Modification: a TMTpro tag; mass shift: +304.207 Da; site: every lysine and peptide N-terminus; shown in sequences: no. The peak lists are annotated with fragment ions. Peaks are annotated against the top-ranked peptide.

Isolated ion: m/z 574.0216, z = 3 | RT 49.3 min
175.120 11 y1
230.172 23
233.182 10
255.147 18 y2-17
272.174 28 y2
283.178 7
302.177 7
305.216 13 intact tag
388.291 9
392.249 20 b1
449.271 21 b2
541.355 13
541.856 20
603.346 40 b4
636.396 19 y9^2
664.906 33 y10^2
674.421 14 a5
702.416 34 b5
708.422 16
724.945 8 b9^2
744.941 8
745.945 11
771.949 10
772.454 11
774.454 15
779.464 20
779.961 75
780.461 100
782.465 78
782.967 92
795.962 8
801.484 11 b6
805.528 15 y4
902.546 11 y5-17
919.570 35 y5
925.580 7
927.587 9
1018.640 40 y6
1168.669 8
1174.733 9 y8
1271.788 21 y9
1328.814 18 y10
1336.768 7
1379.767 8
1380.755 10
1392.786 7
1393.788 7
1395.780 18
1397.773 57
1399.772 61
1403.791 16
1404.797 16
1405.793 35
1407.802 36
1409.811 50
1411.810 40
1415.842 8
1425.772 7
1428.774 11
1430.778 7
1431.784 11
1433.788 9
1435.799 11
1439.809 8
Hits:
1. SGPGVVNTKPR [0.99]
Modified residues: only the fixed ones; Calculated monoisotopic mass: 1719.0288 Da; Precursor mass error: +8.2 ppm; Bonds covered: 9 of 10; Protein's organism: Mus musculus; Observed mass: 1719.043 Da

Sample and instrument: This one is from Mus musculus. Sample conditions: run type: fraction series; material: hippocampus; fraction: 1. Proteolysis: trypsin. The fragmentation method was HCD, and the measurements were made on Orbitrap Exploris 480.